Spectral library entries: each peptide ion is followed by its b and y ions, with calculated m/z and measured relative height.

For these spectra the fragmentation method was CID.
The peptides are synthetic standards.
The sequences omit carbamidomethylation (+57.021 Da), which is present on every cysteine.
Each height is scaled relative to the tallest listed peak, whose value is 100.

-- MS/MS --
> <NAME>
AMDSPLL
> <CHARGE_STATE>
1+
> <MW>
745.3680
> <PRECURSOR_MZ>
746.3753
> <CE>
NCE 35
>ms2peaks
245.186 : 3 = y2
342.239 : 100 = y3
405.144 : 9 = b4
429.271 : 18 = y4
502.197 : 13 = b5
544.298 : 11 = y5
615.281 : 84 = b6
675.338 : 3 = y6

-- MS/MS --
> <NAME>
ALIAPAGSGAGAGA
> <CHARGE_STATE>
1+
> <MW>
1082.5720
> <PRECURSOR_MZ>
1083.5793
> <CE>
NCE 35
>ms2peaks
490.226 : 1 = y7
537.340 : 2 = b6
547.247 : 6 = y8
594.361 : 2 = b7
681.393 : 6 = b8
715.337 : 100 = y10
738.414 : 4 = b9
786.374 : 40 = y11
809.452 : 22 = b10
866.473 : 12 = b11
899.458 : 8 = y12
937.510 : 59 = b12
994.532 : 17 = b13

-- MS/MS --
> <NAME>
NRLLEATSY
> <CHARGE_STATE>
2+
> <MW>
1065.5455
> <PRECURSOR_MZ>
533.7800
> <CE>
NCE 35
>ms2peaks
182.081 : 44 = y1
269.113 : 71 = y2
271.151 : 7 = b2
370.161 : 28 = y3
384.235 : 6 = b3
399.727 : 7 = b7^2
441.198 : 31 = y4
443.243 : 32 = b8^2
497.319 : 47 = b4
570.241 : 32 = y5
626.362 : 51 = b5
683.325 : 8 = y6
697.399 : 48 = b6
796.409 : 11 = y7
798.447 : 100 = b7
885.479 : 77 = b8

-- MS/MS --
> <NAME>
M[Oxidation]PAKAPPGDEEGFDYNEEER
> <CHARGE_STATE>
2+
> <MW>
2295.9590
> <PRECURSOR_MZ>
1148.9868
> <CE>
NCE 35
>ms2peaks
433.204 : 30 = y3
444.228 : 14 = b4
515.265 : 58 = b5
562.247 : 5 = y4
570.255 : 2 = b11^2
644.260 : 5 = y10^2
676.290 : 2 = y5
839.353 : 100 = y6
843.332 : 2 = y14^2
881.419 : 26 = b9
891.858 : 19 = y15^2
927.377 : 9 = y16^2
932.888 : 2 = b17^2
954.380 : 9 = y7
991.424 : 67 = y17^2
1026.943 : 81 = y18^2
1061.931 : 5 = b19^2
1075.469 : 16 = y19^2
1101.448 : 7 = y8
1139.504 : 5 = b11
1158.470 : 21 = y9
1287.512 : 7 = y10
1416.555 : 42 = y11
1458.621 : 23 = b14
1531.582 : 2 = y12
1588.603 : 16 = y13
1685.656 : 7 = y14
1782.709 : 70 = y15
1853.746 : 14 = y16

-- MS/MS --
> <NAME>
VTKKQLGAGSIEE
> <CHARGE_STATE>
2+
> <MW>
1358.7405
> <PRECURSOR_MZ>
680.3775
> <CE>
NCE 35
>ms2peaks
201.123 : 3 = b2
277.103 : 7 = y2
329.218 : 4 = b3
390.187 : 4 = y3
413.761 : 2 = b8^2
442.272 : 4 = b9^2
457.313 : 7 = b4
477.219 : 6 = y4
485.788 : 8 = b10^2
516.272 : 8 = y10^2
534.241 : 18 = y5
542.330 : 18 = b11^2
580.320 : 42 = y11^2
585.372 : 14 = b5
605.278 : 14 = y6
606.851 : 100 = b12^2
630.843 : 51 = y12^2
662.299 : 48 = y7
698.456 : 31 = b6
755.477 : 18 = b7
775.383 : 17 = y8
826.515 : 32 = b8
883.536 : 32 = b9
903.442 : 11 = y9
970.568 : 13 = b10
1031.537 : 23 = y10
1083.652 : 18 = b11
1159.632 : 6 = y11
1212.695 : 3 = b12

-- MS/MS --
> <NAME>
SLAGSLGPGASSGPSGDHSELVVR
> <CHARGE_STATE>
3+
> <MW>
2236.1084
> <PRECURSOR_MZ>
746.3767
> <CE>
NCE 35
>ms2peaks
416.214 : 2 = b5
529.298 : 4 = b6
586.320 : 5 = b7
626.818 : 3 = y12^2
670.334 : 3 = y13^2
713.850 : 10 = y14^2
777.879 : 1 = y16^2
811.431 : 1 = b10
826.405 : 65 = y17^2
854.916 : 100 = y18^2
911.458 : 22 = y19^2
954.974 : 9 = y20^2
983.485 : 16 = y21^2
1019.003 : 17 = y22^2

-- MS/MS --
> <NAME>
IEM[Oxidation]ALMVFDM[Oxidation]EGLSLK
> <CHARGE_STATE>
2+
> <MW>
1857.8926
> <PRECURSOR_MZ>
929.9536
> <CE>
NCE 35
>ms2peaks
347.229 : 15 = y3
390.169 : 3 = b3
460.313 : 6 = y4
461.206 : 8 = b4
517.334 : 9 = y5
528.258 : 2 = y9^2
574.291 : 21 = b5
643.312 : 2 = y11^2
646.377 : 9 = y6
705.331 : 26 = b6
793.412 : 14 = y7
804.399 : 41 = b7
808.890 : 7 = y14^2
873.412 : 4 = y15^2
908.439 : 47 = y8
951.468 : 14 = b8
1055.508 : 100 = y9
1066.495 : 7 = b9
1154.576 : 67 = y10
1213.530 : 5 = b10
1285.617 : 63 = y11
1342.573 : 11 = b11
1398.701 : 12 = y12
1399.594 : 12 = b12
1469.738 : 7 = y13
1512.678 : 28 = b13
1599.710 : 9 = b14
1616.773 : 2 = y14
1712.794 : 5 = b15

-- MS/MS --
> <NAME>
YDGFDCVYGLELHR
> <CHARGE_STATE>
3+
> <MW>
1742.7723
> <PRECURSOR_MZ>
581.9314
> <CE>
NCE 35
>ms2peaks
279.098 : 13 = b2
336.119 : 2 = b3
362.709 : 2 = y6^2
425.262 : 2 = y3
444.240 : 4 = y7^2
483.187 : 1 = b4
493.775 : 2 = y8^2
554.305 : 3 = y4
573.790 : 10 = y9^2
631.303 : 31 = y10^2
667.389 : 1 = y5
704.838 : 6 = y11^2
724.410 : 4 = y6
733.348 : 100 = y12^2
790.862 : 24 = y13^2
857.313 : 1 = b7
887.473 : 2 = y7

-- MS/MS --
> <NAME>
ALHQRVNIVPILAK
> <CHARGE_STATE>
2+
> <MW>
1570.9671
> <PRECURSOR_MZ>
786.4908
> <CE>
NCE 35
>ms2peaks
322.187 : 1 = b3
331.234 : 7 = y3
410.233 : 6 = b7^2
444.318 : 1 = y4
466.775 : 12 = b8^2
516.309 : 22 = b9^2
541.371 : 45 = y5
564.835 : 21 = b10^2
606.347 : 3 = b5
621.378 : 22 = b11^2
640.439 : 9 = y6
677.919 : 20 = b12^2
694.430 : 8 = y12^2
705.415 : 3 = b6
713.438 : 21 = b13^2
750.972 : 1 = y13^2
753.523 : 5 = y7
819.458 : 3 = b7
867.566 : 2 = y8
932.542 : 16 = b8
966.635 : 2 = y9
1031.611 : 100 = b9
1122.736 : 1 = y10
1241.748 : 13 = b11
1354.832 : 10 = b12
1425.869 : 4 = b13

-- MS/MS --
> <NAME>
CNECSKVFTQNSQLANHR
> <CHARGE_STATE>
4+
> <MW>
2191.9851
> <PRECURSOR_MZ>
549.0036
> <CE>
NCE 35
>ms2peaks
175.119 : 10 = y1
213.614 : 7 = y3^2
246.805 : 3 = y6^3
249.133 : 13 = y4^2
275.081 : 13 = b2
275.816 : 7 = y7^3
305.675 : 10 = y5^2
312.178 : 10 = y2
313.830 : 3 = y8^3
356.516 : 3 = y9^3
369.704 : 13 = y6^2
390.144 : 13 = b6^2
404.123 : 17 = b3
413.220 : 23 = y7^2
426.221 : 40 = y3
439.678 : 30 = b7^2
470.241 : 27 = y8^2
472.244 : 17 = y12^3
497.258 : 77 = y4
513.213 : 33 = b8^2
514.943 : 20 = y13^3
534.271 : 37 = y9^2
543.953 : 7 = y14^3
563.736 : 7 = b9^2
564.154 : 13 = b4
584.794 : 73 = y10^2
597.297 : 53 = y15^3
610.342 : 70 = y5
627.766 : 17 = b10^2
640.311 : 73 = y16^3
651.186 : 13 = b5
658.329 : 100 = y11^2
673.632 : 17 = b17^3
678.325 : 40 = y17^3
684.787 : 23 = b11^2
707.863 : 63 = y12^2
728.303 : 20 = b12^2
738.401 : 23 = y6
771.910 : 7 = y13^2
779.281 : 10 = b6
792.333 : 17 = b13^2
825.433 : 7 = y7
848.875 : 3 = b14^2
878.349 : 10 = b7
895.442 : 3 = y15^2

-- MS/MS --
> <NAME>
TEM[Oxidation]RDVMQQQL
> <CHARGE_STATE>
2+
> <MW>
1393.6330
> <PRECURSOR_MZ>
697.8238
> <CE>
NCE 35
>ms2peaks
231.098 : 2 = b2
260.160 : 10 = y2
325.134 : 2 = b5^2
378.133 : 2 = b3
388.219 : 13 = y3
440.189 : 8 = b7^2
504.218 : 6 = b8^2
516.278 : 29 = y4
534.234 : 7 = b4
568.247 : 25 = b9^2
582.779 : 12 = y9^2
632.276 : 100 = b10^2
647.318 : 33 = y5
649.261 : 15 = b5
746.387 : 2 = y6
748.329 : 47 = b6
861.413 : 2 = y7
879.370 : 66 = b7
1007.428 : 59 = b8
1017.515 : 4 = y8
1135.487 : 34 = b9
1164.550 : 3 = y9

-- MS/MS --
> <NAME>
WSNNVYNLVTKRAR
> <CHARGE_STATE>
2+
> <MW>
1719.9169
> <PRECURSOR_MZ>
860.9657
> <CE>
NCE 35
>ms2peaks
246.156 : 3 = y2
402.257 : 5 = y3
502.204 : 5 = b4
530.352 : 5 = y4
560.833 : 8 = y9^2
601.273 : 8 = b5
610.367 : 14 = y10^2
631.400 : 11 = y5
667.389 : 14 = y11^2
724.410 : 19 = y12^2
730.468 : 19 = y6
738.391 : 8 = b12^2
764.336 : 5 = b6
767.926 : 16 = y13^2
773.910 : 22 = b13^2
843.552 : 100 = y7
957.595 : 8 = y8
991.463 : 3 = b8
1120.659 : 14 = y9
1319.674 : 3 = b11
1475.775 : 8 = b12
1546.812 : 11 = b13

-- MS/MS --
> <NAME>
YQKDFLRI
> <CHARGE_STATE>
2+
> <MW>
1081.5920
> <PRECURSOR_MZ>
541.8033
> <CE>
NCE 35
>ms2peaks
274.681 : 15 = y4^2
288.203 : 6 = y2
292.129 : 37 = b2
396.242 : 16 = y6^2
401.287 : 6 = y3
420.224 : 3 = b3
460.272 : 5 = y7^2
476.256 : 34 = b7^2
535.251 : 10 = b4
548.355 : 24 = y4
663.382 : 57 = y5
682.320 : 2 = b5
791.477 : 100 = y6
795.404 : 3 = b6
919.536 : 2 = y7

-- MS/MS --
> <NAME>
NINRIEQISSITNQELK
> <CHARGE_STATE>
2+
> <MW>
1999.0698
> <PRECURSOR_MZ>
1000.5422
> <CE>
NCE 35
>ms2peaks
389.239 : 5 = y3
466.756 : 1 = y8^2
491.277 : 3 = b8^2
498.278 : 11 = b4
510.272 : 1 = y9^2
517.298 : 5 = y4
534.793 : 2 = b9^2
566.814 : 3 = y10^2
578.309 : 2 = b10^2
611.362 : 12 = b5
631.341 : 17 = y5
685.375 : 4 = b12^2
695.365 : 1 = y12^2
732.389 : 59 = y6
740.405 : 58 = b6
742.397 : 8 = b13^2
806.426 : 12 = b14^2
829.957 : 4 = y14^2
845.473 : 15 = y7
868.464 : 39 = b7
870.947 : 13 = b15^2
886.979 : 19 = y15^2
927.489 : 8 = b16^2
932.505 : 24 = y8
943.521 : 2 = y16^2
981.548 : 100 = b8
1019.537 : 54 = y9
1068.580 : 37 = b9
1132.621 : 18 = y10
1155.612 : 23 = b10
1260.679 : 27 = y11
1268.696 : 90 = b11
1369.743 : 33 = b12
1389.722 : 12 = y12
1483.786 : 23 = b13
1502.806 : 6 = y13
1611.845 : 16 = b14
1740.887 : 36 = b15
1853.972 : 11 = b16